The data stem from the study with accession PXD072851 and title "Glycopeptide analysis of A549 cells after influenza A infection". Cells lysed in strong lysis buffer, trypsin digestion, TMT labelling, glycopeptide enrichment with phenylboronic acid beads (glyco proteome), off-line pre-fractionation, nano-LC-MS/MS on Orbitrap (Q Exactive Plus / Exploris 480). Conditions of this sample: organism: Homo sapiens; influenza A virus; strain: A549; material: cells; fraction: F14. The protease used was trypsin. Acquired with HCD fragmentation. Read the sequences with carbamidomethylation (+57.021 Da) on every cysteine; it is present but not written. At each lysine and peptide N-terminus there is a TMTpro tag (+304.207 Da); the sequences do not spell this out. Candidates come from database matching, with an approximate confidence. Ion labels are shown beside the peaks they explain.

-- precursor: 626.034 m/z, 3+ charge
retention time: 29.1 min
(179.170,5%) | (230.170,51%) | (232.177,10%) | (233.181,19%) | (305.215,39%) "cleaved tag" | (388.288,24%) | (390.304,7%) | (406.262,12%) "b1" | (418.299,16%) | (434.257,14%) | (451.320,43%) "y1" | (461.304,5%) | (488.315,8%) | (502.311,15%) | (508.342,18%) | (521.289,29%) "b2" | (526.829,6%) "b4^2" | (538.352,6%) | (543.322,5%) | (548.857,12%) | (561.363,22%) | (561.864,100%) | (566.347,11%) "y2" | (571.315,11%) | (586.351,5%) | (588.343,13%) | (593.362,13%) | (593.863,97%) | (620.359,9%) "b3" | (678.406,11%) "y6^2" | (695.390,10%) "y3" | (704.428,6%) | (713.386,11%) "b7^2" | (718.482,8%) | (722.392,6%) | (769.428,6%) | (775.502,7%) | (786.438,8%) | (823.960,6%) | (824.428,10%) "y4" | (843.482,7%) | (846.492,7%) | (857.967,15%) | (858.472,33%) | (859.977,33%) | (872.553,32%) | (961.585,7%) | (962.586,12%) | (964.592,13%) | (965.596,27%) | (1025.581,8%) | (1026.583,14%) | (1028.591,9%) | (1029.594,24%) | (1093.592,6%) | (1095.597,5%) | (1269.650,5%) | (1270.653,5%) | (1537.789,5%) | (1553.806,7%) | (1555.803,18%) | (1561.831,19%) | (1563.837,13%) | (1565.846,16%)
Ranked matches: {"TDVKEEDK": "probable, 90%"}
Modified residues: only the fixed ones
Formula: C63[13C]21H141N13[15N]6O27
Theoretical neutral mass: 1875.0771 Da
Explained intensity: 18%
Bonds covered: 7 of 7
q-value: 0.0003
Protein match: Histone deacetylase 2 (HDAC2, Q92769)
Observed mass: 1875.080 Da
Stretches of unproven order: none